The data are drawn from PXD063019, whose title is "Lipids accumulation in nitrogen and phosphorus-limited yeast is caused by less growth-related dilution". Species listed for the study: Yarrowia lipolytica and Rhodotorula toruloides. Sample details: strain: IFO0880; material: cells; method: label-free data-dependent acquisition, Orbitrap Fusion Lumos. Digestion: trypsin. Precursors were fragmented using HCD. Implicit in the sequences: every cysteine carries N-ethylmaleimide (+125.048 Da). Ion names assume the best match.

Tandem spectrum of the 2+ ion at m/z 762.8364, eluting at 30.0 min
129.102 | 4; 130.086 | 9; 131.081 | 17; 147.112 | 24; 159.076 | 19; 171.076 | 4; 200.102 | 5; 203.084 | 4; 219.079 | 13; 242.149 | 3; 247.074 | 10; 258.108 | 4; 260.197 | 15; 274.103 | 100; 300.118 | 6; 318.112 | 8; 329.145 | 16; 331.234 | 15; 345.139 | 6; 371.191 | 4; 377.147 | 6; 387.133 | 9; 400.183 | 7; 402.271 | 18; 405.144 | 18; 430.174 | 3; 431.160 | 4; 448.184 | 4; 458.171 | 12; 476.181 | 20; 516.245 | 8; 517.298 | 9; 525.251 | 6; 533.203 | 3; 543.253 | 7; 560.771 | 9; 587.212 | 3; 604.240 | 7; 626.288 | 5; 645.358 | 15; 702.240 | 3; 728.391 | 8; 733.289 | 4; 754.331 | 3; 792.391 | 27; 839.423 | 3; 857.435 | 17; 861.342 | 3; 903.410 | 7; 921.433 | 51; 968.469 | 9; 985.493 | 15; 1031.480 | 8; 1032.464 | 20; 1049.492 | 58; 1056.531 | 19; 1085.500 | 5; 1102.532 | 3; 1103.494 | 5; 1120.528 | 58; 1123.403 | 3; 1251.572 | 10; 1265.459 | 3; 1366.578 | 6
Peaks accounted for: y1 147.112; y2 260.197; y3 331.234; y4 402.271; y5 517.298; y6 645.358; y7 792.391; y8 921.433; y9 1049.492; y9++ 525.251; y10 1120.528; y10++ 560.771; y11 1251.572; y11++ 626.288; b2 159.076; b3 274.103; b4 405.144; b5 476.181; b6 604.240; b7 733.289; b10 1123.403; y1-H2O 129.102; y1-NH3 130.086; y7-CH4SO 728.391; y8-CH4SO 857.435; y9-CH4SO 985.493; y9-H2O 1031.480; y9-NH3 1032.464; y9-H2O++ 516.245; y10-CH4SO 1056.531; y10-NH3 1103.494; b4-H2O 387.133; b5-H2O 458.171; b6-NH3 587.212; a2 131.081; a4 377.147; a5 448.184; prec-NH3++ 754.331; internal AQ 200.102; internal MA 203.084; internal DM-CO 219.079; internal DM 247.074; internal QE 258.108; internal ADM 318.112; internal AQE 329.145; internal DAAI 371.191; internal QEM(+15.99)Q 533.203
Peptide call: SADMAQEM(+15.99)QDAAIK
Estimated confidence: 0.99
PTMs: oxidation on M8
Elemental formula: C60H101N17O25S2
Explained intensity: 90%
From protein: Dynein light chain (FGENESH: predicted gene_1.715, A0A061AF09)
Residues: 22-35
Precursor neutral mass: 1523.658 Da
Order not fixed by the main ion series: S1-A2